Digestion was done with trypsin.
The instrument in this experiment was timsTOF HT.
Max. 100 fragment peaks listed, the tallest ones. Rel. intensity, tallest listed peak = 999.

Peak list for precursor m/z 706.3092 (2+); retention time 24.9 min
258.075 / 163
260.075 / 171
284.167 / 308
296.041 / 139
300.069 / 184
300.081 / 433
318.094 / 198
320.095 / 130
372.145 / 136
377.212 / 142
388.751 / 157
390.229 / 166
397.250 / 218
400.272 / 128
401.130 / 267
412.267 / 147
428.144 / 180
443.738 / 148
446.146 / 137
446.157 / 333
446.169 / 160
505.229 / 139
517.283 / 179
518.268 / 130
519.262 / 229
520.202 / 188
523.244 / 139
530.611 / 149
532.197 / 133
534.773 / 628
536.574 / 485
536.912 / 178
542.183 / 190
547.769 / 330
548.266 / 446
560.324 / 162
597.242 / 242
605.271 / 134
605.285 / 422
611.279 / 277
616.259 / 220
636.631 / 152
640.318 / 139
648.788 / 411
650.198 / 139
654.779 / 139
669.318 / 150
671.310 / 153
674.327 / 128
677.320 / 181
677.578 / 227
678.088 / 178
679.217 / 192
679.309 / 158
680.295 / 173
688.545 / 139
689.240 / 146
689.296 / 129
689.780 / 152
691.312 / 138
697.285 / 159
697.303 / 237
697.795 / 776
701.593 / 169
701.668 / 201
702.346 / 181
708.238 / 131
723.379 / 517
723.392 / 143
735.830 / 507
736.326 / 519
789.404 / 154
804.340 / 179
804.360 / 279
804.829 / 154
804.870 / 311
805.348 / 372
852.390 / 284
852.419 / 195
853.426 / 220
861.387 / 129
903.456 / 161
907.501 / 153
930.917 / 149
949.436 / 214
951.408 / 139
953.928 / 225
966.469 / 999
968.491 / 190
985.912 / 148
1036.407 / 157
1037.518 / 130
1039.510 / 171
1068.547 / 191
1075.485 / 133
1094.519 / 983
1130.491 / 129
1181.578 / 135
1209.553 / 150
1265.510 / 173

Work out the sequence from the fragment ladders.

Precursor m/z 706.3092 at 2+ works out to 1410.604 Da neutral mass.

y-ion ladder, read starting at the C-terminus, from H2O plus a proton (19.018):
y2 284.167: +265.149 = a gap that could be H + K
y3 397.250: +113.083 = L/I
y4 560.324: +163.074 = Y
y5 723.379: +163.055 = Y
y6 852.419: +129.040 = E
y7 966.469: +114.050 = N
y8 1037.518: +71.049 = A
y10 1209.553: +172.035 = a gap that could be D + G
Whole peptide (MH+) minus the last y ion: 202.06 = a gap that could be A + M, or D + S

b fragments, read from the N-terminus, starting with one proton (1.007):
b? 318.094: +317.087 = a gap of unknown composition
b? 446.157: +128.063 = a gap that could be Q, or A + G
b? 689.240: +243.083 = a gap that could be D + Q, or E + N, or G + W
b? 1265.510: +576.270 = a gap of unknown composition
Last b ion to whole peptide (MH+, less water): 128.09 = K

Between the cleavages of b 318.094 and y 1209.553, by the precursor mass: 115.03 = D
Between the cleavages of b 318.094 and y 1037.518, by the precursor mass: 57.01 = G
Between the cleavages of b 1265.510 and y 284.167, by the precursor mass: 137.06 = H

Reading, N- to C-terminus: [gap 202.06]DGANEYYLHK (unresolved stretches are given as masses). Mass does not tell L from I, so L stands for either.

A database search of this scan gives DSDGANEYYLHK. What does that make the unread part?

202.06 Da is DS, whose residues add up to 202.059.
The peptide's calculated mass is 1410.605 Da.

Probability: 99%
What each peak is: [(284.17, "y2"), (397.25, "y3"), (560.32, "y4"), (723.38, "y5"), (852.42, "y6"), (966.47, "y7"), (1037.52, "y8"), (519.26, "y8(2+)"), (1094.52, "y9"), (547.77, "y9(2+)"), (1209.55, "y10"), (605.29, "y10(2+)"), (648.79, "y11(2+)"), (318.09, "b3"), (446.16, "b5"), (689.24, "b7"), (1265.51, "b11"), (949.44, "y7-NH3"), (300.08, "b3-H2O"), (428.14, "b5-H2O"), (542.18, "b6-H2O"), (697.30, "p-H2O(2+)"), (697.80, "p-NH3(2+)"), (548.27, "y9(2+) iso1")]